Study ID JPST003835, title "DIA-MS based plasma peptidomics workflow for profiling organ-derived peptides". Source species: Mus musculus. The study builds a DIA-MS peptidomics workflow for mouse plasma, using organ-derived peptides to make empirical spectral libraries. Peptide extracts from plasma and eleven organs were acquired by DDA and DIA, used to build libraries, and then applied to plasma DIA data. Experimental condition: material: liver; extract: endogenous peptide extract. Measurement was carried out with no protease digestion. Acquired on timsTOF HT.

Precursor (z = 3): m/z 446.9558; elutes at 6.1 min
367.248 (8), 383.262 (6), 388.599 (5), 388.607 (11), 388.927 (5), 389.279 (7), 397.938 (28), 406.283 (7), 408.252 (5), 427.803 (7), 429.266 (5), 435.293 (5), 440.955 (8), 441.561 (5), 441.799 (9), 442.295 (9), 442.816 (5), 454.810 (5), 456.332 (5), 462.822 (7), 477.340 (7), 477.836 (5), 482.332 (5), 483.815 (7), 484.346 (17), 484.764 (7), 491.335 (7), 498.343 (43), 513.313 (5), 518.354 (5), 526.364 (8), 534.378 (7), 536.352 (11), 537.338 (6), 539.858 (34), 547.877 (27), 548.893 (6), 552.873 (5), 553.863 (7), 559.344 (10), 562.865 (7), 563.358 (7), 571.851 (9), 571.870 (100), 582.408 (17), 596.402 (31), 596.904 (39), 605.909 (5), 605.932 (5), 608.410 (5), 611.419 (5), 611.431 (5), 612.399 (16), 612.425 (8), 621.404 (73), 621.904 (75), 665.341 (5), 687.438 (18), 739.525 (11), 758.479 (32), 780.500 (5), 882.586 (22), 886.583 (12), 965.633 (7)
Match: PVAGKKAKKGILE (prob. 99%)
Theoretical neutral mass: 1337.8395 Da
Matched intensity: 55%
Backbone bonds with an ion: 11 of 12
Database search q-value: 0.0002
Order not fixed by the main ion series: G4-K5
Annotation: 440.955 (p-H2O+++), 454.810 (b9++), 456.332 (internal KKAK), 536.352 (y10++), 539.858 (b11++), 559.344 (y5), 562.865 (y11-H2O++), 563.358 (b6-H2O), 571.870 (y11++), 596.402 (b12++), 596.904 (b12++ M+1), 612.399 (y12-H2O++), 621.404 (y12++), 621.904 (y12++ M+1), 687.438 (y6), 758.479 (y7), 780.500 (b8), 886.583 (y8), 965.633 (b10)